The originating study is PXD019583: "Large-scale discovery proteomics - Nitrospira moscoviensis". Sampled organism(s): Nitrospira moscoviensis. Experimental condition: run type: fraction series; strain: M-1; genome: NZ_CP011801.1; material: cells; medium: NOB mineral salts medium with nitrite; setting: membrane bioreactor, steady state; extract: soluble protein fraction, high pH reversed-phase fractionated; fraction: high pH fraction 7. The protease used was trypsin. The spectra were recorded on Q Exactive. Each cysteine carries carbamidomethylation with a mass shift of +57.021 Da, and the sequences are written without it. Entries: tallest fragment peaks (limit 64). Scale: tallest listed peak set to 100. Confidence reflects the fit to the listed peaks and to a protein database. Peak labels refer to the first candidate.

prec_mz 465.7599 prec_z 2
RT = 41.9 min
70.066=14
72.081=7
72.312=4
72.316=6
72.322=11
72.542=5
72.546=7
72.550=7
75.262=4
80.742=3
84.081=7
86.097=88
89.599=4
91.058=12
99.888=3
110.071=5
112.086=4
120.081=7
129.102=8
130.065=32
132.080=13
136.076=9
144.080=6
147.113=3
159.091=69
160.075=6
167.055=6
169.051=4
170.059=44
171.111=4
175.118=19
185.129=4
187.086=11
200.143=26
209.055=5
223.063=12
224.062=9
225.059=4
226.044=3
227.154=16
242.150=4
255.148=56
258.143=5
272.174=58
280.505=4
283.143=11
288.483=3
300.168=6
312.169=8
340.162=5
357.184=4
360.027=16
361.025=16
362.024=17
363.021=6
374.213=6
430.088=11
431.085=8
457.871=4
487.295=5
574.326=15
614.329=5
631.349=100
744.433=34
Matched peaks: 631.349 -> y6, 86.097 -> imm L/I, 159.091 -> imm W, 272.174 -> a2, 744.433 -> y7, 175.118 -> y1, 574.326 -> y5, 374.213 -> y3, 300.168 -> b2, 487.295 -> y4, 614.329 -> y6-NH3, 258.143 -> int. LGS, 242.150 -> int. LQ, 357.184 -> y3-NH3, 112.086 -> imm R-NH3, 171.111 -> int. LG
First choice: WLGSLQAR
Probability: 99%
Bond coverage: 6 of 7
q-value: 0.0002
Stretches of unproven order: Q6-A7